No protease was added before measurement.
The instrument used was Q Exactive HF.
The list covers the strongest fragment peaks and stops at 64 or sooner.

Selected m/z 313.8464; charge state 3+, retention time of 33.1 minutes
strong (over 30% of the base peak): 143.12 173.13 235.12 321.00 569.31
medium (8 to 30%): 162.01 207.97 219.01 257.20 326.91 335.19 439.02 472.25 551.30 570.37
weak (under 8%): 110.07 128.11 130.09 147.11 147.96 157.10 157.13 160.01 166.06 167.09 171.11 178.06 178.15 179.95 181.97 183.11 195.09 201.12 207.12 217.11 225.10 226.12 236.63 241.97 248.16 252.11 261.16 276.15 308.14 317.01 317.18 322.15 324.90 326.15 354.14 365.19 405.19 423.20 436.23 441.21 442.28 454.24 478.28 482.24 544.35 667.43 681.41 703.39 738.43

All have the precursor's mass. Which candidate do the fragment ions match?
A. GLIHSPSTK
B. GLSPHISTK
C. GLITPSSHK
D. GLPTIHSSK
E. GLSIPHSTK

Answer: E, GLSIPHSTK. Number of matched b and y ions: 4 for A, 4 for B, 2 for C, 2 for D and 7 for E.

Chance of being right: 99%
Fragment assignments:
- y1 +K, 147.11
- y2 +T, 248.16
- y3 +S, 335.19
- y4 +H, 472.25
- y4++, 236.63
- y5 +P, 569.31
- b2 +GL, 171.11
- y1-NH3, 130.09
- y3-H2O, 317.18
- y4-H2O, 454.24
- y5-H2O, 551.30
- y5-H2O++, 276.15
- a2, 143.12
- internal HST-H2O, 308.14
- internal PHS, 322.15
- internal HST, 326.15
- internal PHST, 423.20
- H immonium, 110.07